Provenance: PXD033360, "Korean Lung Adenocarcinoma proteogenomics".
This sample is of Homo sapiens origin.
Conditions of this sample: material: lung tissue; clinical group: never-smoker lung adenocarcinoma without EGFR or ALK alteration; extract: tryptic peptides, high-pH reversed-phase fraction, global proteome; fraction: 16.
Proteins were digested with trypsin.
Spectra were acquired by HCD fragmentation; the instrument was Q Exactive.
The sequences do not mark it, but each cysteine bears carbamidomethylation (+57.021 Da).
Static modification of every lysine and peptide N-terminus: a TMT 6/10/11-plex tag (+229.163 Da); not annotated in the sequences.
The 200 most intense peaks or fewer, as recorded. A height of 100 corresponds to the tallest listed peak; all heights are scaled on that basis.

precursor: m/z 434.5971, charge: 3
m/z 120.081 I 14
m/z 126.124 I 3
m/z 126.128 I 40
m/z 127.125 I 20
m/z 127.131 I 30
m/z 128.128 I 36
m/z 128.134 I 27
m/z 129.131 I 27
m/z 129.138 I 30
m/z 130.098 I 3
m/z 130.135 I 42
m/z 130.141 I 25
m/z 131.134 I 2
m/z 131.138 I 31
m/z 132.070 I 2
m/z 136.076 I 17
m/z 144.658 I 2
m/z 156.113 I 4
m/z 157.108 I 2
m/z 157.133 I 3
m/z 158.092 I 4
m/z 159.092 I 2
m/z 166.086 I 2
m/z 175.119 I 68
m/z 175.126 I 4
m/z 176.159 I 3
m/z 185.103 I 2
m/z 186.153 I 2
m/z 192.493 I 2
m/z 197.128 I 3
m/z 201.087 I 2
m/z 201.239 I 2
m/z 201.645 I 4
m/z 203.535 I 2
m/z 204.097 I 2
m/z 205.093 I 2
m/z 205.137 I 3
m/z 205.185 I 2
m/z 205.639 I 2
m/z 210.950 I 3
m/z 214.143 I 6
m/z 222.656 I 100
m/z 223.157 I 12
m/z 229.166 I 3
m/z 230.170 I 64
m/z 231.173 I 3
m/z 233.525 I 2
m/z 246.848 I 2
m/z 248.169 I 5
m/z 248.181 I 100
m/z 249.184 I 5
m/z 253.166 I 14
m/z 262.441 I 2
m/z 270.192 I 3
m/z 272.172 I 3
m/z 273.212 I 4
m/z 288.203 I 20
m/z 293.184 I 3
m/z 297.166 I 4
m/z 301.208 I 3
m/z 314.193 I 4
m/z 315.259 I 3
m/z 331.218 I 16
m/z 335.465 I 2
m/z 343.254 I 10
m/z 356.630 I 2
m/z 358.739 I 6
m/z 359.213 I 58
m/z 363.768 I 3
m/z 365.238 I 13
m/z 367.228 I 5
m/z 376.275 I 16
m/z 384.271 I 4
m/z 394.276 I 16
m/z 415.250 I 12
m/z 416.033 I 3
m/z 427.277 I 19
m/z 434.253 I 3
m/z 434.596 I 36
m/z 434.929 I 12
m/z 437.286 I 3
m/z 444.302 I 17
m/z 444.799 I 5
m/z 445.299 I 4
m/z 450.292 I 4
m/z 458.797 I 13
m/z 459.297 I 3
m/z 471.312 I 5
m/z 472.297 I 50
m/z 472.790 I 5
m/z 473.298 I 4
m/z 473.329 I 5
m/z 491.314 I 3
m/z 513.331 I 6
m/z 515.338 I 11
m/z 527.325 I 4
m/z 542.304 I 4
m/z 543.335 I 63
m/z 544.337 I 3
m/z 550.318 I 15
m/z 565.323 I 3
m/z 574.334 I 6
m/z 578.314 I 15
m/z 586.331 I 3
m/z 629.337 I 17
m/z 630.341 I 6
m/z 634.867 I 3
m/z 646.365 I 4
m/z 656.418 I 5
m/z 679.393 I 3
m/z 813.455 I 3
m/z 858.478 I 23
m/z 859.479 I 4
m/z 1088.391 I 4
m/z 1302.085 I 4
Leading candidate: ELALSDLRR [near certain]
Molecular formula: C53[13C]4H101N16[15N]O17
Mass error: +2.2 ppm
Matched intensity: 66%
Bond coverage: 7 of 8
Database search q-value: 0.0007
Peaks accounted for: reporter at 126.124, reporter at 126.128, reporter at 127.125, reporter at 127.131, reporter at 128.128, reporter at 128.134, reporter at 129.131, reporter at 129.138, reporter at 130.135, reporter at 130.141, reporter at 131.134, reporter at 131.138, y(1)-H2O at 157.108, y(1)-NH3 at 158.092, y(1) at 175.119, y(3)-NH3++ at 214.143, y(3)++ at 222.656, y(3)++ isotope at 223.157, cleaved tag at 230.170, cleaved tag isotope at 231.173, int(LR) at 270.192, y(2)-NH3 at 314.193, y(2) at 331.218, b(1) at 359.213, y(3)-NH3 at 427.277, p+++ at 434.596, p+++ isotope at 434.929, y(3) at 444.302, b(2) at 472.297, b(2) isotope at 473.298, a(3) at 515.338, y(4)-NH3 at 542.304, b(3) at 543.335, b(3) isotope at 544.337, y(5)-NH3 at 629.337, y(5)-NH3 isotope at 630.341, y(5) at 646.365, b(4) at 656.418, y(7)-NH3 at 813.455, b(6) at 858.478, b(6) isotope at 859.479